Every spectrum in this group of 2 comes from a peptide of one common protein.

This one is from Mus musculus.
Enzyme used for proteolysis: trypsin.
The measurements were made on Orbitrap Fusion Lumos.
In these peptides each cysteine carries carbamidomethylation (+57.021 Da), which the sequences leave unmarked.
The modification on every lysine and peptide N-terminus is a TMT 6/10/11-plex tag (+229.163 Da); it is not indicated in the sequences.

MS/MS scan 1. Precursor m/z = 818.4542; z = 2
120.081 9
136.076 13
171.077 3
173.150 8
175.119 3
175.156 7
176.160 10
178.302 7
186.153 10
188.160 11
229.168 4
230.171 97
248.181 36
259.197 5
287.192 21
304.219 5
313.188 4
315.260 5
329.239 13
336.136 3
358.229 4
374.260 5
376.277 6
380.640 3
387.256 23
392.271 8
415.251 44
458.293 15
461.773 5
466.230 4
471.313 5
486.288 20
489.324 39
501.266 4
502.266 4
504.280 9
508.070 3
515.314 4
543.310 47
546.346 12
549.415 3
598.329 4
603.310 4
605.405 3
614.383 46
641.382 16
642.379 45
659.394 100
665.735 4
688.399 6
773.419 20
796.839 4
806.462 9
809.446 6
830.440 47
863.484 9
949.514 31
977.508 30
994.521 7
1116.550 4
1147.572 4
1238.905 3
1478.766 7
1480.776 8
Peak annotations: immonium F at 120.081; internal P[+15.9949]G at 171.077; tag ion at 230.171; a1 at 259.197; b1 at 287.192; internal MGF at 336.136; y1 at 376.277; a2 at 387.256; b2 at 415.251; a3 at 458.293; y2-H2O at 471.313; b3 at 486.288; y2 at 489.324; a4 at 515.314; b4 at 543.310; y3 at 546.346; a5 at 614.383; y4-H2O at 641.382; b5 at 642.379; y4 at 659.394; b6 at 773.419; y5 at 806.462; p-H2O(2+) at 809.446; b7 at 830.440; y6 at 863.484; a8 at 949.514; b8 at 977.508; y7 at 994.521; b10 at 1147.572
Peptide candidates:
* GQAGVMGFP[+15.9949]GP[+15.9949]K: 0.90

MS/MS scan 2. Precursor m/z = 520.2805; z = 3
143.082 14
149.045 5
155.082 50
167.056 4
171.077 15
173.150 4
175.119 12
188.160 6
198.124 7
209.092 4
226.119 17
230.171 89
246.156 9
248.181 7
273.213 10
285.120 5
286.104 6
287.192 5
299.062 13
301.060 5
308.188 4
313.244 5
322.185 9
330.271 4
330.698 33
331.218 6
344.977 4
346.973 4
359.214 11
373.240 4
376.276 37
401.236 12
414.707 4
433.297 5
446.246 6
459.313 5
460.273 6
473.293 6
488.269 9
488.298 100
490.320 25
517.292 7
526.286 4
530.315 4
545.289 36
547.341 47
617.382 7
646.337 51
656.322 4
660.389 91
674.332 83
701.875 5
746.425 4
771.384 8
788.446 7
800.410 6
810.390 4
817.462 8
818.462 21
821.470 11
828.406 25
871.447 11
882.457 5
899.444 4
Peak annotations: internal P[+15.9949]G-CO at 143.082; internal PG at 155.082; internal P[+15.9949]G at 171.077; internal PGA at 226.119; tag ion at 230.171; internal P[+15.9949]GN at 285.120; b1 at 287.192; y4-NH3(2+) at 322.185; y4(2+) at 330.698; a2 at 373.240; y1 at 376.276; b2 at 401.236; a3 at 460.273; y2-NH3 at 473.293; b3 at 488.269; y2 at 490.320; a4 at 517.292; y3-NH3 at 530.315; b4 at 545.289; y3 at 547.341; a5 at 646.337; b5-H2O at 656.322; y4 at 660.389; b5 at 674.332; b6 at 771.384; y6 at 788.446; a7 at 800.410; b7-H2O at 810.390; b7 at 828.406; a8 at 871.447; b8 at 899.444
Peptide candidates:
* GNSGEPGAP[+15.9949]GNK: 0.90

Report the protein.
Collagen alpha-1(I) chain (Col1a1, P11087).

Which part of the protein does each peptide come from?
GNSGEPGAPGNK (420-431), GQAGVMGFPGPK (564-575).

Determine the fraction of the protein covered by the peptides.
24 of 1453 residues, which is 2%.